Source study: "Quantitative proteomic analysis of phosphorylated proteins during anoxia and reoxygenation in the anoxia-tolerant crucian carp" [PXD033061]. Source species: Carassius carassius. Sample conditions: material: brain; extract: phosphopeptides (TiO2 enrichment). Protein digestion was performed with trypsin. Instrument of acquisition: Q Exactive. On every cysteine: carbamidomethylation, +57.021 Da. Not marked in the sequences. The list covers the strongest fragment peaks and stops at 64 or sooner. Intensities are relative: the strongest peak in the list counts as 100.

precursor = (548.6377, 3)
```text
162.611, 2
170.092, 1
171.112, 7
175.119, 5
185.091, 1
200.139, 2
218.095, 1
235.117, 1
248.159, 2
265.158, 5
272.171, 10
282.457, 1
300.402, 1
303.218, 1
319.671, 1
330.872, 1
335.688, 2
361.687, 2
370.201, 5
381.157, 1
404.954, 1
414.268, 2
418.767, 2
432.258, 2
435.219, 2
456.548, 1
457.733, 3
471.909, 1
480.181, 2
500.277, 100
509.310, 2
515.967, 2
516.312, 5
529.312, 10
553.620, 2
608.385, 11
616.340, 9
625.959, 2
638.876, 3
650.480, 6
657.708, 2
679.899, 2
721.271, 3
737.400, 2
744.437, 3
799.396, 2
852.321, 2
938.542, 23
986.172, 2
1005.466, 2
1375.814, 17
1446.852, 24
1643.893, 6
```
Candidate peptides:
1. VAVVRT(ph)PPKSPGSLR	99%
Formula: C69H123N22O22P | Calculated monoisotopic mass: 1642.8920 Da | Precursor mass error: -0.4 ppm | Share of listed intensity explained: 41% | Cleavages seen: 7 of 14 | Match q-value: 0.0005 | Order taken from the database: V1-A2, V3-T6, G12-L14
Peak annotations: 175.119 y1 | 432.258 y4 | 529.312 y5 | 265.158 y5++ | 616.340 y6 | 744.437 y7 | 938.542 y9 | 737.400 y13++ | 171.112 b2 | 638.876 y12-H3PO4++ | 1375.814 y13-H3PO4 | 1446.852 y14-H3PO4 | 608.385 b6-H3PO4 | 509.310 b10-H3PO4++ | 1643.893 prec